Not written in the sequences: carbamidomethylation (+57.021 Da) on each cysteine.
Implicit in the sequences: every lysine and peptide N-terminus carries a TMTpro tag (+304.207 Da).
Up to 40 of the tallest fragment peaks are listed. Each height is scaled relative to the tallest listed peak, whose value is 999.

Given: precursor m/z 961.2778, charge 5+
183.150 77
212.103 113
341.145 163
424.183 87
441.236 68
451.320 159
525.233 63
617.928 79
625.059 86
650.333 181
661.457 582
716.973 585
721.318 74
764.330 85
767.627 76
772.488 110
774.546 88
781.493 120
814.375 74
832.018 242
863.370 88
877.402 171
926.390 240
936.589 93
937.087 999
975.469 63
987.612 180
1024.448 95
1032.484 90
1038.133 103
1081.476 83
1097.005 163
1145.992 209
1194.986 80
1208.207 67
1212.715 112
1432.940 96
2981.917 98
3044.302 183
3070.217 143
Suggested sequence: TEDERIT[Phospho]NHEDGS[Phospho]PVNEPNETTPLTEPEKLPLK
Assignment confidence: medium
Precursor neutral mass: 4801.353 Da
Interpreted peaks: 937.087 (y11++), 716.973 (y7++), 661.457 (y3), 832.018 (y9++), 650.333 (b3), 987.612 (y12++), 341.145 (int(NEP)), 451.320 (y1), 781.493 (y8++), 212.103 (int(PN)), 772.488 (y8-H2O++), 1038.133 (y13++), 1432.940 (y7), 774.546 (y4), 625.059 (y11+++), 441.236 (int(PLTE)), 1208.207 (y16++)

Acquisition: Organism of origin: Mus musculus. Sample details: material: whole brain; time: postnatal day 21; extract: phosphopeptide immunoaffinity enrichment. The protease here was trypsin. Acquisition details: instrument Orbitrap Fusion, fragmentation HCD.